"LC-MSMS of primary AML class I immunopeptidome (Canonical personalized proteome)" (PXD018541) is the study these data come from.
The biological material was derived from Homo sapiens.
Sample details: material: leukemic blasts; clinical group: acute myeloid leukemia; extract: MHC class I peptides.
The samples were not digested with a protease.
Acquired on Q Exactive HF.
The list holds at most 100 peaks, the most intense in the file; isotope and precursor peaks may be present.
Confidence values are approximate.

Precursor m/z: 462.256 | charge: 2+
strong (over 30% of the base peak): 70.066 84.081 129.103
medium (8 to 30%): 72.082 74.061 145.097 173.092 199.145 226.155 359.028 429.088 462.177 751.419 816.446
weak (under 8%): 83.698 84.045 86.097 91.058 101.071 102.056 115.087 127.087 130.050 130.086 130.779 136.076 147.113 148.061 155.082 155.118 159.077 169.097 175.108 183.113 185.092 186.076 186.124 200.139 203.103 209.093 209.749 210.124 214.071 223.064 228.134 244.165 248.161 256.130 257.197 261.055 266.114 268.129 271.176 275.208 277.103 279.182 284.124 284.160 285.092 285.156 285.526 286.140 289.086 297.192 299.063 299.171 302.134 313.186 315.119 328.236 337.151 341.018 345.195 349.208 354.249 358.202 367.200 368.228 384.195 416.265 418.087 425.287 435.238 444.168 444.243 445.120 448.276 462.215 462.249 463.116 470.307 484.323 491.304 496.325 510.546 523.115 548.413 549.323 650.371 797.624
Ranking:
* ATTTTVTTK, probability 99%
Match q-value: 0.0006
Taxon: Homo sapiens
Ion assignments:
72.082	immonium V
74.061	immonium T
84.081	immonium K-NH3
129.103	y1-H2O
130.086	y1-NH3
145.097	a2
147.113	y1
155.082	b2-H2O
173.092	b2
248.161	y2
256.130	b3-H2O
349.208	y3
448.276	y4
549.323	y5
650.371	y6
751.419	y7